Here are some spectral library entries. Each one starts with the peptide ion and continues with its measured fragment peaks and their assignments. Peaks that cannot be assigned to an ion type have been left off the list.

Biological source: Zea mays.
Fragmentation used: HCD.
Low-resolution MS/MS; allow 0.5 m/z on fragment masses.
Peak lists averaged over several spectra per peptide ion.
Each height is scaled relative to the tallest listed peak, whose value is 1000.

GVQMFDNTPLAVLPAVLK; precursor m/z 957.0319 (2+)
    130.06 [54] = y1-NH3
    147.18 [69] = y1
    157.00 [149] = b2
    242.21 [57] = y2-H2O
    260.22 [198] = y2
    268.14 [164] = b3-NH3
    285.15 [463] = b3
    359.25 [84] = y3
    399.34 [64] = b4-NH3
    416.24 [96] = b4
    509.43 [58] = y5-H2O
    527.41 [1000] = y5
    528.34 [150] = y5 13C
    563.34 [57] = b5
    622.52 [54] = y6-H2O
    640.50 [354] = y6
    641.52 [103] = y6 13C
    739.53 [84] = y7
    810.63 [134] = y8
    875.52 [77] = b8-H2O
    893.44 [72] = b8
    1020.76 [654] = y10
    1021.72 [279] = y10 13C
    1121.75 [168] = y11
    1235.82 [92] = y12
    1333.90 [69] = y13-NH3
    1350.87 [194] = y13
    1351.87 [85] = y13 13C
    1497.91 [102] = y14
    1498.97 [87] = y14 13C
    1629.03 [68] = y15
Est. probability: 99%